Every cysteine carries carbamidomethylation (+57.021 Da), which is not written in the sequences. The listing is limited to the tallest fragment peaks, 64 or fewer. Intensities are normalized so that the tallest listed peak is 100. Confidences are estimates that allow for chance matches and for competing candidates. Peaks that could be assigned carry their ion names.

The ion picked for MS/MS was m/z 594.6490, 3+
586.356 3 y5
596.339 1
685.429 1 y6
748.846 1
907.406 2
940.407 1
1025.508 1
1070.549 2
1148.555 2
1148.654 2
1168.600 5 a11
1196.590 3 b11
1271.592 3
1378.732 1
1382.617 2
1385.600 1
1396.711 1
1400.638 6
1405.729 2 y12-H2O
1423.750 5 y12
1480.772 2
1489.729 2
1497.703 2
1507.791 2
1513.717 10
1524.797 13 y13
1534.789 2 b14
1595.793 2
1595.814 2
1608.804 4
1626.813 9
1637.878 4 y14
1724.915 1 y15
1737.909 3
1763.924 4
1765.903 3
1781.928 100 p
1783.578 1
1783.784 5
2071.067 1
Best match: GSLTFEPLTLVPIQTK and a calcium ion in place of two protons (+37.947 Da), position not fixed by the fragments
Chance of being right: 40%
Other candidates: none in contention
Observed mass: 1780.925 Da

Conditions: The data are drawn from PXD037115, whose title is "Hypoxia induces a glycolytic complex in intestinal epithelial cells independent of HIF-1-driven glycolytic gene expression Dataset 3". Source organism: Homo sapiens. The peptides come from proteins digested with trypsin. The data come from Q Exactive. Fragment m/z values are singly charged equivalents where a charge could be assigned, and as recorded otherwise.